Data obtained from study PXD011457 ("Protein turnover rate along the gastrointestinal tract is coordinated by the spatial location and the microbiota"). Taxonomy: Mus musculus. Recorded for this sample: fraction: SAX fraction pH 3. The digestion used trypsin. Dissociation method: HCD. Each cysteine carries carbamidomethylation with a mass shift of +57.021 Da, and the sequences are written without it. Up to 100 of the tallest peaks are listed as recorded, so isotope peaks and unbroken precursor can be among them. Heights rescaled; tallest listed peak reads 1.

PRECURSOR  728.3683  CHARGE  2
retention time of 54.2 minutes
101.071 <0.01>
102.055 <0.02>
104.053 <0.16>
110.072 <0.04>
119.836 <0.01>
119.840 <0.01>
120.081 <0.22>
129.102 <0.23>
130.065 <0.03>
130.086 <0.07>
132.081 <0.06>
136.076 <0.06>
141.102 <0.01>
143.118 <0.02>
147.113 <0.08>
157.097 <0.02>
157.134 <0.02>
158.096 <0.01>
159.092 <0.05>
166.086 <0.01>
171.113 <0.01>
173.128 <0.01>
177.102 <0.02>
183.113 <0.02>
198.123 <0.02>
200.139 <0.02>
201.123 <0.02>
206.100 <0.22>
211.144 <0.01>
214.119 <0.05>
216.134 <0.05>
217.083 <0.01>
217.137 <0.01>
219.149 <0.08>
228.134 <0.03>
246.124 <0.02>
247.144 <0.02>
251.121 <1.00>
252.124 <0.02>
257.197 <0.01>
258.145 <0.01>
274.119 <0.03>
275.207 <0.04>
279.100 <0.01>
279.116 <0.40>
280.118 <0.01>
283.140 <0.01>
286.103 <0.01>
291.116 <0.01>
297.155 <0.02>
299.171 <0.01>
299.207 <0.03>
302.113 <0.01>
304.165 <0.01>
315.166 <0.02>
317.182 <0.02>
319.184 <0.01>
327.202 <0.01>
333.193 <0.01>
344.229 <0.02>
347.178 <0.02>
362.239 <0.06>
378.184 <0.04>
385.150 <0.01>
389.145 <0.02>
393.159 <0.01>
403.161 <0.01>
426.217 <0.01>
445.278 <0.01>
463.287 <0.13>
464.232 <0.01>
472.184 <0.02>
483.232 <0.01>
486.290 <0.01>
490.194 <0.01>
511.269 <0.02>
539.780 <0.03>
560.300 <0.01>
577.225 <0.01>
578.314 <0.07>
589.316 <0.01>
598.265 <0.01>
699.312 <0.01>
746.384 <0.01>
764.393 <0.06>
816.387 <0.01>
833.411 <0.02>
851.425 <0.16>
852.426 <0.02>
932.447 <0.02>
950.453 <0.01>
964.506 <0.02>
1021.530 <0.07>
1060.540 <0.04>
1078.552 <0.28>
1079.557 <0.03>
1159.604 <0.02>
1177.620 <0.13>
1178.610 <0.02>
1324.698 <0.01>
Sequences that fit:
  MFVGGLSWDTSKK 99%
Modified residues: none
Elemental formula: C66H102N16O19S
Calculated monoisotopic mass: 1454.7228 Da
Precursor error: -0.5 ppm
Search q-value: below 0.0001
Protein's organism: Mus musculus
Peak labels:
| m/z | ion |
|---|---|
| 104.053 | imm(M) |
| 120.081 | imm(F) |
| 129.102 | y1-H2O+ |
| 130.086 | y1-NH3+ |
| 143.118 | internal GL-CO |
| 147.113 | y1+ |
| 157.097 | internal VG |
| 159.092 | imm(W) |
| 171.113 | internal GL |
| 173.128 | internal LS-CO |
| 183.113 | internal LS-H2O |
| 198.123 | internal SK-H2O |
| 201.123 | internal LS |
| 214.119 | internal VGG |
| 216.134 | internal SK |
| 217.083 | internal DT |
| 217.137 | internal SK isotope |
| 219.149 | internal FV-CO |
| 228.134 | internal GGL |
| 246.124 | internal SW-CO |
| 247.144 | internal FV |
| 251.121 | a2+ |
| 252.124 | a2+ isotope |
| 257.197 | y2-H2O+ |
| 258.145 | internal GLS |
| 274.119 | internal SW |
| 275.207 | y2+ |
| 279.116 | b2+ |
| 280.118 | b2+ isotope |
| 299.171 | internal TSK-H2O |
| 302.113 | internal WD |
| 304.165 | internal FVG |
| 315.166 | internal GGLS |
| 317.182 | internal TSK |
| 327.202 | internal VGGL |
| 344.229 | y3-H2O+ |
| 362.239 | y3+ |
| 378.184 | b3+ |
| 385.150 | internal WDT-H2O |
| 389.145 | internal SWD |
| 403.161 | internal WDT |
| 426.217 | y7++ |
| 445.278 | y4-H2O+ |
| 463.287 | y4+ |
| 490.194 | internal SWDT |
| 511.269 | y9++ |
| 539.780 | y10++ |
| 560.300 | y5-H2O+ |
| 578.314 | y5+ |
| 589.316 | y11++ |
| 746.384 | y6-H2O+ |
| 764.393 | y6+ |
| 833.411 | y7-H2O+ |
| 851.425 | y7+ |
| 852.426 | y7+ isotope |
| 964.506 | y8+ |
| 1021.530 | y9+ |
| 1060.540 | y10-H2O+ |
| 1078.552 | y10+ |
| 1079.557 | y10+ isotope |
| 1159.604 | y11-H2O+ |
| 1177.620 | y11+ |
| 1324.698 | y12+ |